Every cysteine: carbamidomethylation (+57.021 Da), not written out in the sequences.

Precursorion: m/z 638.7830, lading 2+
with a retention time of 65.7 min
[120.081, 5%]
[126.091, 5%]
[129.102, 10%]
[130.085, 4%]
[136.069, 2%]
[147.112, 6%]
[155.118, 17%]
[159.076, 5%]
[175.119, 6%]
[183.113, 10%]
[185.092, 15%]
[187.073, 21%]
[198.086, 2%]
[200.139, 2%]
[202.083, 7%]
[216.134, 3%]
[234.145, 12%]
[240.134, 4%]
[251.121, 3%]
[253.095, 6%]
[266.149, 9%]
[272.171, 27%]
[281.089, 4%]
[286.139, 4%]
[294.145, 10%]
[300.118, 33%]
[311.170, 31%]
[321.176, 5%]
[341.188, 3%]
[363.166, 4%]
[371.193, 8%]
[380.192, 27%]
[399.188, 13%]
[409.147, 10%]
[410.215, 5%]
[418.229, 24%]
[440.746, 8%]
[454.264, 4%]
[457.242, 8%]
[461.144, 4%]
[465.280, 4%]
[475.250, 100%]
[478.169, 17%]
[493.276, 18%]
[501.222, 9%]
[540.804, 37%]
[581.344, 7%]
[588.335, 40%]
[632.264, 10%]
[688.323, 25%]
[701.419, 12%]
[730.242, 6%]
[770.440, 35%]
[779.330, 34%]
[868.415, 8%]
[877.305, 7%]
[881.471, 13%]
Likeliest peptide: S(+79.97)LQS(+79.97)LLGPSSK (confidence 99%)
PTMs: phosphorylation on S1 and phosphorylation on S4
Molecular formula: C48H87N13O23P2
Share of listed intensity explained: 47%
Bond coverage: 9 of 10
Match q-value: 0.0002
Source protein: Coronin-7 (CORO7, P57737)
Protein positions: 462-472
Neutral mass: 1275.551 Da
Order not shown by the fragments: S1-L2
Marked peaks: 147.112 is y1; 234.145 is y2; 321.176 is y3; 418.229 is y4; 475.250 is y5; 588.335 is y6; 701.419 is y7; 868.415 is y8; 281.089 is b2; 409.147 is b3; 129.102 is y1-H2O; 130.085 is y1-NH3; 216.134 is y2-H2O; 457.242 is y5-H2O; 770.440 is y8-H3PO4; 183.113 is b2-H3PO4; 311.170 is b3-H3PO4; 478.169 is b4-H3PO4; 253.095 is a2; 185.092 is int. PS

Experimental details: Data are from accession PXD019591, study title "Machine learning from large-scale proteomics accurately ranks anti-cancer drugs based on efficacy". The biological source of the sample is Homo sapiens. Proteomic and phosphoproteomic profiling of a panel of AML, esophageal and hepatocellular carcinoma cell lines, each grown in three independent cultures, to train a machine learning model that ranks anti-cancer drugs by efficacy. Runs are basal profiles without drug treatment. Sample conditions: material: cancer cell line. The protease used was trypsin. MS/MS acquired on Q Exactive Plus.